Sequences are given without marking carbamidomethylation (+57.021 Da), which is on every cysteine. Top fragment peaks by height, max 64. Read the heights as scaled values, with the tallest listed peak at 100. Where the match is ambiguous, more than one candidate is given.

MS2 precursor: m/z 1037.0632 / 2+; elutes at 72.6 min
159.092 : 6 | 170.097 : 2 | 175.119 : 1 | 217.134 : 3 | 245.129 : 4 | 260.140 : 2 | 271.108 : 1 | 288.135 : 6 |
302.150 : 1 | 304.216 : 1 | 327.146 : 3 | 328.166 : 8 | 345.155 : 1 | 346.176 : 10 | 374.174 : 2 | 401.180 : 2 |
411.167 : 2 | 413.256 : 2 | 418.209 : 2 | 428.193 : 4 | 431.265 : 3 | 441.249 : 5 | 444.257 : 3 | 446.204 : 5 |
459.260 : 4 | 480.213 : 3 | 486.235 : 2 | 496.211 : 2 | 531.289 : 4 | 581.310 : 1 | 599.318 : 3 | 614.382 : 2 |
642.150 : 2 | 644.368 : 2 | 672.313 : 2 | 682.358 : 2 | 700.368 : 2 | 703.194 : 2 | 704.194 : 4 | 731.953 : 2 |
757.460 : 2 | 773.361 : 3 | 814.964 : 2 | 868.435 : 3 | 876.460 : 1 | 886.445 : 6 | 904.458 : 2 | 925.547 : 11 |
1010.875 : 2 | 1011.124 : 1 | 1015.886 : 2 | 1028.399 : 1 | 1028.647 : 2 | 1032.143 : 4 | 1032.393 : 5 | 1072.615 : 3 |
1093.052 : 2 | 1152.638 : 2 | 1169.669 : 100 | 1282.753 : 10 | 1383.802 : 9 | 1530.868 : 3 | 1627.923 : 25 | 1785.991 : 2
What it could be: {"WTGTPFTIPFPALLSPTAR": "99%"}
PTMs: none
Formula: C100H149N23O25
Error: +1.1 ppm
Explained intensity: 78%
Backbone bonds with an ion: 14 of 18
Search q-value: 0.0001
From protein: Sll1913 protein (sll1913, P73250)
Position in protein: 387-405
Observed mass: 2072.112 Da
Explained peaks: {"y1 +R": 175.12, "y4 +PTA": 444.26, "y5 +S": 531.29, "y6 +L": 644.37, "y7 +L": 757.46, "y9 +PA": 925.55, "y10 +F": 1072.62, "y11 +P": 1169.67, "y12 +I": 1282.75, "y13 +T": 1383.80, "y14 +F": 1530.87, "y15 +P": 1627.92, "y17 +GT": 1785.99, "b2 +WT": 288.14, "b3 +G": 345.16, "b4 +T": 446.20, "b8": 904.46, "y11-NH3": 1152.64, "b3-H2O": 327.15, "b4-H2O": 428.19, "b6-H2O": 672.31, "b7-H2O": 773.36, "b8-H2O": 886.45, "a2": 260.14, "a4": 418.21, "a8": 876.46, "int(PF-CO)": 217.13, "int(PF)": 245.13, "int(TPF-H2O)": 328.17, "int(TPF)": 346.18, "int(PFTI)": 459.26, "W immonium": 159.09}

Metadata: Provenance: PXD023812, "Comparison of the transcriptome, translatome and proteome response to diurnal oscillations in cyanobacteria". In terms of species, the sample is from Synechocystis sp. PCC 6803 substr. GT-I. The sample: strain: PCC 6803 substrain GT-I; material: cells; medium: BG-11; setting: turbidostat photobioreactor, artificial day-night light regime, 7% CO2. The proteins were cleaved with trypsin. MS/MS on Q Exactive HF, fragmentation by HCD.